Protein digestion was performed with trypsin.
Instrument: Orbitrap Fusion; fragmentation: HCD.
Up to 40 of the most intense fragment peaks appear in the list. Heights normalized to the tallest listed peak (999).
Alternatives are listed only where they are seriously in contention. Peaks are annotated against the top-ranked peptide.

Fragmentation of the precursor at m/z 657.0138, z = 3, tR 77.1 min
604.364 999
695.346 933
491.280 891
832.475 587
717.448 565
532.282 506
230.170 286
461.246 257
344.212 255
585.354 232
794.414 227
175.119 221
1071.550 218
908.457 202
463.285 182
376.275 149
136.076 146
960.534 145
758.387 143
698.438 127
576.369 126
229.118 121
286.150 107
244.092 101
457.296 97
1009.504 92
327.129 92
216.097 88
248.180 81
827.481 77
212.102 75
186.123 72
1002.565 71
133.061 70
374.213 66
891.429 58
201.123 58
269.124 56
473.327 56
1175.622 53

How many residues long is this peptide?
Its length is 15 residues.

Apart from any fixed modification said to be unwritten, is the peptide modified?
Yes. Modification entry: a TMT 6/10/11-plex tag on the N-terminus.

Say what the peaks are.
175.119 [y1], 374.213 [y3], 461.246 [y4], 532.282 [y5], 695.346 [y6], 794.414 [y7], 908.457 [y8], 1009.504 [y9], 344.212 [b1], 491.280 [b2], 604.364 [b3], 717.448 [b4], 832.475 [b5], 960.534 [b6], 1175.622 [b8], 286.150 [y2-NH3], 891.429 [y8-NH3], 463.285 [a2], 576.369 [a3], 201.123 [internal LD-CO], 216.097 [internal TN], 229.118 [internal LD], 244.092 [internal DQ], 136.076 [immonium Y], 230.170 [tag ion]

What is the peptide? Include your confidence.
[TMT6plex]-NFILDQTNVYASAQR
How sure: almost certain

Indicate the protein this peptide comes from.
Uncharacterized protein, isoform C (Dmel\CG30122, E1JGL8), residues 787 to 801; it is shared, with other genes numbering 4.

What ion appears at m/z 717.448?
Peak m/z 717.448 -> b4: the first 4 residues (NFIL), charge 1+.

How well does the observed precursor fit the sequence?
Calculation gives m/z 657.0162, hence an error of -3.7 ppm.